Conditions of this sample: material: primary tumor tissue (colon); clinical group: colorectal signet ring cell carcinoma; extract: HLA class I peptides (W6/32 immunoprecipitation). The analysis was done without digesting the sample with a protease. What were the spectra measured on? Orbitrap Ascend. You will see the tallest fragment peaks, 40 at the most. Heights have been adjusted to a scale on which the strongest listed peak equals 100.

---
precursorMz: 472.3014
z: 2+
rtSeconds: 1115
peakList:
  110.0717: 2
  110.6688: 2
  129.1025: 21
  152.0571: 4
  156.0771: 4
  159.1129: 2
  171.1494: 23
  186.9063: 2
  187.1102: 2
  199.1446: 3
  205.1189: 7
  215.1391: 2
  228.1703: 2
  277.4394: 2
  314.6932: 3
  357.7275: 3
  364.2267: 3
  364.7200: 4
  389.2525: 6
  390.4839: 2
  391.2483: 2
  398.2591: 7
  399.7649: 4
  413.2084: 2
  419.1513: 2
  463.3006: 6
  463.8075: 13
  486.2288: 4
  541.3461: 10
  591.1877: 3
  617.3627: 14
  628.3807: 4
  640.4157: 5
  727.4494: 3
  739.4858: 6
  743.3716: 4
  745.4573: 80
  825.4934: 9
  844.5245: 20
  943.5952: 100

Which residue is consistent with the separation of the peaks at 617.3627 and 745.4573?
The spacing comes out at 128.0946. That corresponds to lysine (K), residue mass 128.0950.

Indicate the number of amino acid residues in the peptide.
Length: 9 residues.

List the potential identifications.
VVKGKQVSV (99%)

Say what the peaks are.
  171.1494 a2
  187.1102 y2-H2O
  199.1446 b2
  205.1189 y2
  228.1703 internal VK
  364.2267 y7-H2O^2
  364.7200 y7-NH3^2
  463.3006 precursor-H2O^2
  617.3627 y6
  640.4157 b6
  727.4494 y7-H2O
  739.4858 b7
  745.4573 y7
  844.5245 y8
  943.5952 precursor

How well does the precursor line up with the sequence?
By calculation the m/z is 472.3004, which means an error of +2.2 ppm.

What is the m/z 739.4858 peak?
The m/z 739.4858 peak is b7, meaning the first 7 residues (VVKGKQV), charge 1+.

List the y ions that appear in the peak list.
y2, y6, y7 and y8.

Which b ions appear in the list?
b2, b6 and b7.